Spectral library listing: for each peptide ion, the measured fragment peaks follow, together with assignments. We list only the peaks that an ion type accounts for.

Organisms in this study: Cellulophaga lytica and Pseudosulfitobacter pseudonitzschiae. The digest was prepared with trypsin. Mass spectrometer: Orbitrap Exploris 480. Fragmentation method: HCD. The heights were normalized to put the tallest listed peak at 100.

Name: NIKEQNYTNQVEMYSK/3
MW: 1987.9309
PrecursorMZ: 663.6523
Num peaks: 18
104.05 15 Imm-M
129.10 79 y1-H2O
136.08 100 Imm-Y
147.11 25 y1
200.14 76 a2
228.13 33 b2
234.15 33 y2
397.21 23 y3
485.28 18 b4
528.25 21 y4
657.29 47 y5
727.37 36 b6
756.36 36 y6
873.40 16 b7-NH3
884.42 14 y7
885.42 15 y7 iso1
998.46 31 y8
1099.52 19 y9
Chance of being right: 99%

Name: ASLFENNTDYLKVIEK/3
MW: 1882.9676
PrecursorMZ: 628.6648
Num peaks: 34
120.08 81 Imm-F
129.10 42 y1-H2O
130.09 11 y1-NH3
131.08 18 a2
136.08 12 Imm-Y
147.11 27 y1
159.08 31 b2
173.13 27 internal SL-CO
201.12 14 internal SL
233.17 30 internal LF-CO
249.12 21 internal FE-CO
251.10 27 internal DY-CO
254.15 47 b3-H2O
258.15 17 y2-H2O
261.16 13 internal LF
276.16 23 y2
277.12 21 internal FE
279.10 12 internal DY
389.24 29 y3
488.31 23 y4
554.82 12 y9 2+
611.84 14 y10 2+
616.40 16 y5
660.35 16 y11-NH3 2+
668.86 53 y11 2+
724.38 37 y12-H2O 2+
729.49 14 y6
733.38 65 y12 2+
798.40 22 y13-NH3 2+
806.91 100 y13 2+
863.45 14 y14 2+
892.55 21 y7
1007.58 29 y8
1108.63 21 y9
Chance of being right: 99%